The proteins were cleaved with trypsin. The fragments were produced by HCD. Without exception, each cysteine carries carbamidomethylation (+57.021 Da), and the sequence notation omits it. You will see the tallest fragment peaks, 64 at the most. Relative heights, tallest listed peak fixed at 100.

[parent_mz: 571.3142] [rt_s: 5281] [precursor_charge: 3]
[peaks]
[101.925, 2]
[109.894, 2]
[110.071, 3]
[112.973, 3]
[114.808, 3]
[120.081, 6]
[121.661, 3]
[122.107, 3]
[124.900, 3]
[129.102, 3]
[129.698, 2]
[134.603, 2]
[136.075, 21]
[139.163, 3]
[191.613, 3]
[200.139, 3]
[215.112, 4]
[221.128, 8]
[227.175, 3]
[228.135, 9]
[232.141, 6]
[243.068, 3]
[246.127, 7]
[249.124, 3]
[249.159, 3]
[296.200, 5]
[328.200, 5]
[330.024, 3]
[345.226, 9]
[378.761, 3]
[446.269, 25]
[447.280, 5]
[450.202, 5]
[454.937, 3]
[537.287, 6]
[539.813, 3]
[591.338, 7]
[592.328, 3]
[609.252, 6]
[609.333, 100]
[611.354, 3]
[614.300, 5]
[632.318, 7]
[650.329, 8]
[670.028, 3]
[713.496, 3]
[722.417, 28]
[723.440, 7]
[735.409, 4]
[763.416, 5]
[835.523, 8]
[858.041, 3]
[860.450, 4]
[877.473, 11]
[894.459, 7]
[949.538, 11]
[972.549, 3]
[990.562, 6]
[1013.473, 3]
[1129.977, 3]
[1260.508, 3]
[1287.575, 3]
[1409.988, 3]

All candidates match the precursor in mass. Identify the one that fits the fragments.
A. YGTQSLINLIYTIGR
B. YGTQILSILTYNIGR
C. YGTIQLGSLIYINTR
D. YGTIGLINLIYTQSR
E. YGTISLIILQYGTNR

The peptide is YGTQSLINLIYTIGR (A). Matched b and y ions stand at 7 for A, 4 for B, 0 for C, 0 for D and 0 for E.

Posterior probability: 99%
Peaks accounted for: 609.333 (y(5)); 722.417 (y(6)); 446.269 (y(4)); 136.075 (imm Y); 949.538 (y(8)); 228.135 (internal IN); 345.226 (y(3)); 232.141 (y(2)); 328.200 (y(3)-NH3); 450.202 (b(4)); 215.112 (y(2)-NH3); 227.175 (internal LI); 200.139 (internal IN-CO)